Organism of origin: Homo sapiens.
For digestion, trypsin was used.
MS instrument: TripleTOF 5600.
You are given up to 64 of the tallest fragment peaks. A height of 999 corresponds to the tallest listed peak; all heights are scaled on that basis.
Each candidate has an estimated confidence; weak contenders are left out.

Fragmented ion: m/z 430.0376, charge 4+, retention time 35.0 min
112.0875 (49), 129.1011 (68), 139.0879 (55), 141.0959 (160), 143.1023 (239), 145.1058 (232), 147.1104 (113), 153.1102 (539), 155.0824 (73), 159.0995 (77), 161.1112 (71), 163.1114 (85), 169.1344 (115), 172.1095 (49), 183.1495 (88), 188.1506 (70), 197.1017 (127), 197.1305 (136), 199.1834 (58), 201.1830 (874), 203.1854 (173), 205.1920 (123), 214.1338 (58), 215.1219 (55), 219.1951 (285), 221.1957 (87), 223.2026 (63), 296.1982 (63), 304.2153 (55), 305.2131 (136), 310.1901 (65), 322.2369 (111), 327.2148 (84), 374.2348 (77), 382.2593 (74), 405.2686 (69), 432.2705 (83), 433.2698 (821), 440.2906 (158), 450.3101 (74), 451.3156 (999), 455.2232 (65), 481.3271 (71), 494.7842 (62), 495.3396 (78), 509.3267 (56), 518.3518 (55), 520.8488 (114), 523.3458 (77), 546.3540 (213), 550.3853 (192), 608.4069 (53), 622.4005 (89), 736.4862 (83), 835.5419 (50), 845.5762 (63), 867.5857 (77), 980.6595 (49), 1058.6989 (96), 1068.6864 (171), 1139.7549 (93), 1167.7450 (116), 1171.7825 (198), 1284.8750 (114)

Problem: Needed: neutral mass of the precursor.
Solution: 1716.121 Da [(m/z − 1.00728) × 4].

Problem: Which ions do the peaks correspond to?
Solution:
451.3156,y1 +K(+304.21)
550.3853,y2 +V
845.5762,y5 +PVV
1058.6989,y7 +GR
1171.7825,y8 +I
1284.8750,y9 +I
433.2698,b1 +(+304.21)-Q
546.3540,b2 +I
1068.6864,b7
1167.7450,b8 +V
1139.7549,a8
296.1982,internal PVV
327.2148,internal IGR
112.0875,Imm-R-NH3
305.2131,tag ion

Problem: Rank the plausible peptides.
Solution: (+304.21)-QIIGRPVVVK(+304.21) - 99%

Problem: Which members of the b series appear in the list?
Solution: b1, b2, b7 and b8.

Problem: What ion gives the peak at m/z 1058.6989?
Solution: It is y7 at m/z 1058.6989: the last 7 residues (GRPVVVK), charge 1+.

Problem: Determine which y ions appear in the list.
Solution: y1, y2, y5, y7, y8 and y9.